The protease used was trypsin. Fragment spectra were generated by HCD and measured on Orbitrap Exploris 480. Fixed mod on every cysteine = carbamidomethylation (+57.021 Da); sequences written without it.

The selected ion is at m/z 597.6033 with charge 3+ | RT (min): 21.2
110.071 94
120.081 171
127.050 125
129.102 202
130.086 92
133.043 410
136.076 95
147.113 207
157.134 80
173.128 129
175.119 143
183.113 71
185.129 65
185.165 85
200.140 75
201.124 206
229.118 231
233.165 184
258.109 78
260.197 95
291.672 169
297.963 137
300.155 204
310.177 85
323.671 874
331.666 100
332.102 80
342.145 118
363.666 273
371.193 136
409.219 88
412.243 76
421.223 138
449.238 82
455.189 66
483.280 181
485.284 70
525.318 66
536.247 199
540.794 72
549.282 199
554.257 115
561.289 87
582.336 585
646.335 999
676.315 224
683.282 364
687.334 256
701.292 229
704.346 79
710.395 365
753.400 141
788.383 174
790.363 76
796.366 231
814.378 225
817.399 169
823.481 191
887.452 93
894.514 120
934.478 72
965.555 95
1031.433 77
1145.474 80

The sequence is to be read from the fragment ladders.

A neutral mass of 1789.788 Da follows from the precursor at m/z 597.6033 with charge 3+.

With water plus a proton (19.018) as the starting point, the y ladder from the C-terminus reads:
y1 175.119: +156.101 = R
y3 421.223: +246.104 = a gap (could be M(+15.99) + V, in either order)
y4 549.282: +128.059 = Q
y5 646.335: +97.053 = P
y7 817.399: +171.064 = a gap (could be G + N, in either order)
From the final y ion to the full peptide (MH+): 973.40 = an unassigned stretch

The b series is read from the N-terminus and starts from a proton (1.007):
b ion 455.189: +454.182 = an unassigned stretch
b ion 554.257: +99.068 = V
b ion 701.292: +147.035 = M(+15.99)
b ion 814.378: +113.086 = L/I
b ion 1031.433: +217.055 = a gap (could be C(+57.02) + G, in either order)
b ion 1145.474: +114.041 = N

Joining the ladders at b 814.378 and y 817.399: 160.03 = C(+57.02)
Joining the ladders at b 1031.433 and y 817.399: 57.03 = G

Partial sequence: [gap 454.182]VM(+15.99)LCGNPQ[gap 246.104]R. Mass does not tell L from I, so L stands for either.

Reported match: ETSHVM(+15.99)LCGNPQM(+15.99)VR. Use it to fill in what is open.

The gap of 454.182 is ETSH, calculated 454.181.
The gap of 246.104 is M(+15.99)V, calculated 246.104.
Its calculated mass is 1789.791 Da, and the precursor gives 1789.788.

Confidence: 0.99
Annotation:
- 110.071: H immonium
- 133.043: C(cam) immonium
- 175.119: y1
- 291.672: y5-CH4SO^2+
- 323.671: y5^2+
- 332.102: int. CGN
- 342.145: b6-H2O^2+
- 421.223: y3
- 455.189: b4
- 485.284: y4-CH4SO
- 536.247: b5-H2O
- 549.282: y4
- 554.257: b5
- 582.336: y5-CH4SO
- 646.335: y5
- 683.282: b6-H2O
- 701.292: b6
- 753.400: y7-CH4SO
- 796.366: b7-H2O
- 814.378: b7
- 817.399: y7
- 1031.433: b9
- 1145.474: b10